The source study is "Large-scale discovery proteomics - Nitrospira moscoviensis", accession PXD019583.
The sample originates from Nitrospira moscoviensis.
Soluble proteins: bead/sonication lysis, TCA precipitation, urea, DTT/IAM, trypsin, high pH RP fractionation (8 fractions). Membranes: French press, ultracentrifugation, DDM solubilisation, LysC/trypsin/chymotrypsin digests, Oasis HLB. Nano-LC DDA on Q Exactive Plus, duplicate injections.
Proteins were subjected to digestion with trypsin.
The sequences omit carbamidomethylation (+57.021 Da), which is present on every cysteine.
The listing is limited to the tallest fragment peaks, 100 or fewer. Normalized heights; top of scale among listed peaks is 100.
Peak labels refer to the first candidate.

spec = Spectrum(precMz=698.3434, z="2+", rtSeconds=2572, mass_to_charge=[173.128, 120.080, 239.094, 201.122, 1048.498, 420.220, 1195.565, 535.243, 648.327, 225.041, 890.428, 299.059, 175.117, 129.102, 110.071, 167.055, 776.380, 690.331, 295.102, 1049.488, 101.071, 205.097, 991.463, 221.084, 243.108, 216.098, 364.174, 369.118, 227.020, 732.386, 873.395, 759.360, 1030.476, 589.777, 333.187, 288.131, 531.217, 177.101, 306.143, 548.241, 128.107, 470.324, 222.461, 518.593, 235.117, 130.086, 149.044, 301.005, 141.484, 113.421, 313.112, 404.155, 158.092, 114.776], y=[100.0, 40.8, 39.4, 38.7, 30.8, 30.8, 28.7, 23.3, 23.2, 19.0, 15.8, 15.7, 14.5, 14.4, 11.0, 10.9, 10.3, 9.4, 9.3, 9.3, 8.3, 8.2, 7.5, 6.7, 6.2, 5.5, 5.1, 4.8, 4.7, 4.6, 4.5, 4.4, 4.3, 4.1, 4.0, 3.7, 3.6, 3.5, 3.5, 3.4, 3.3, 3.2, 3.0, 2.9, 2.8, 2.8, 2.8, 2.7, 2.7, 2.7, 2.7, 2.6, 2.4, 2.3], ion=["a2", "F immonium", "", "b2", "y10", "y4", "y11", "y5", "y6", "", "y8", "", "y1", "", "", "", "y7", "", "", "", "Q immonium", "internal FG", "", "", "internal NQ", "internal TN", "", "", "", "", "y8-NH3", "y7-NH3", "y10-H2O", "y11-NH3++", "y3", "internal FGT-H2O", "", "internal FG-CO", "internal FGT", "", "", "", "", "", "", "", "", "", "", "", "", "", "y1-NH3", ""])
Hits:
1. TVFGTNQLDSSAR: very strong
PTMs: none
Elemental formula: C58H94N18O22
Precursor error: -4.8 ppm
Share of listed intensity explained: 66%
Protein's organism: Nitrospira moscoviensis